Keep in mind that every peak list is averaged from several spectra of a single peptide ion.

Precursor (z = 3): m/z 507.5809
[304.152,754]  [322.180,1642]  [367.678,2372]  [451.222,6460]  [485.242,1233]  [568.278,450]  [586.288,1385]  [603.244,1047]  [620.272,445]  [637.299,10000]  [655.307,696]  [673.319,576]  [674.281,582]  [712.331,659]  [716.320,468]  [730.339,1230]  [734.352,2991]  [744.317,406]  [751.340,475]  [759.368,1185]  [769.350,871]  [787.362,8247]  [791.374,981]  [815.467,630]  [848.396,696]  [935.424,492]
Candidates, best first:
  AIHYTSGGPWFER (0.99)
Theoretical neutral mass: 1519.7208 Da
Order not fixed by the main ion series: A1-H3, E12-R13
Peak labels:
- y2, 304.152
- b3, 322.180
- y5(2+), 367.678
- y3, 451.222
- b4, 485.242
- b5-H2O, 568.278
- b5, 586.288
- y4-NH3, 620.272
- y4, 637.299
- b6-H2O, 655.307
- b6, 673.319
- b7-H2O, 712.331
- b7, 730.339
- y5, 734.352
- a8, 759.368
- b8-H2O, 769.350
- b8, 787.362
- y6, 791.374
- y7, 848.396
- y8, 935.424

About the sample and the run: The biological material was derived from Zea mays. Fragmentation mode: CID.